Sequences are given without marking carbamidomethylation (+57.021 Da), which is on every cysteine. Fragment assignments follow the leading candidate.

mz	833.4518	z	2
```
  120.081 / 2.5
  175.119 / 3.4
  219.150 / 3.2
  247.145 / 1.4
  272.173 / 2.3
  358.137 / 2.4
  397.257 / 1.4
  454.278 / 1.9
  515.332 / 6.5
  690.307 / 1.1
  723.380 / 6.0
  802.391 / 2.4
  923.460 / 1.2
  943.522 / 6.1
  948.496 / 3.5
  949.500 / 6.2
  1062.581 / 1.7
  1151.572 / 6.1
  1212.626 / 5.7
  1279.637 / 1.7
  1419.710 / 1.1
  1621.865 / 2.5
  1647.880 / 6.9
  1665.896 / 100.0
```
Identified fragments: 175.12: y1 +R, 515.33: y4 +QLV, 943.52: y8, 1212.63: y11 +PGD, 454.28: b4, 723.38: b7 +PGD, 923.46: b9 +AE, 1151.57: b11 +ID, 1279.64: b12 +Q, 1665.90: precursor
Peptide: PTVRPGDAEIDQLVR
Estimated probability: 90%
Modified residues: none; Matched intensity: 78%; Protein's organism: Streptomyces rimosus; Order taken from the database: P1-R4, P5-D7, A8-E9, I10-D11, L13-V14

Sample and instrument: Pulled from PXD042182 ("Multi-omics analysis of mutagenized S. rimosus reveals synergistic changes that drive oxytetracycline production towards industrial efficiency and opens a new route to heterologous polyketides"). Taxon: Streptomyces rimosus subsp. rimosus. Sample details: material: cells. The peptides result from digestion with trypsin. Run on Q Exactive HF. Fragment m/z values are singly charged equivalents where a charge could be assigned, and as recorded otherwise.